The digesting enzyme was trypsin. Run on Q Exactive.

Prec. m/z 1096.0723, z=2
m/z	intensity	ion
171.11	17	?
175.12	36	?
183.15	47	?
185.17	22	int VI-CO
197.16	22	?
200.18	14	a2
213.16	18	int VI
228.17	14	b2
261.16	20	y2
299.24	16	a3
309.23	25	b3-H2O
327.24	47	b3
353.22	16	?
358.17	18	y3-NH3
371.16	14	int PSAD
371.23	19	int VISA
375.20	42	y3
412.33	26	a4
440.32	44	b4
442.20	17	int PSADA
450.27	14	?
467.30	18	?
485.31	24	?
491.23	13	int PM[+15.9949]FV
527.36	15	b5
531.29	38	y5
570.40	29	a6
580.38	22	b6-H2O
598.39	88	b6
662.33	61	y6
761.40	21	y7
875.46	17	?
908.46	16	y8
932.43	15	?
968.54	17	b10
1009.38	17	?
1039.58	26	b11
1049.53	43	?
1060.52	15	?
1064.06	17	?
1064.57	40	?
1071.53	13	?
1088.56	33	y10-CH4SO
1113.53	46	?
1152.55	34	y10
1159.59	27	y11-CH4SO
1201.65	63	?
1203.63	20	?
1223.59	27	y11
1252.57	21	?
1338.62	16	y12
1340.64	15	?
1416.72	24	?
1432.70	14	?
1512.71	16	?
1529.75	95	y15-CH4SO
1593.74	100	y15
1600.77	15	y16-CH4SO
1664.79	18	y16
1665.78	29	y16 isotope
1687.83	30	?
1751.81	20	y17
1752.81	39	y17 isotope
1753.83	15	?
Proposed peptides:
- KVVISAPSADAPM[+15.9949]FVMGVNNK [99%]
Modified residues: oxidation on M13
Elemental formula: C96H159N25O29S2
Precursor neutral mass: 2190.130 Da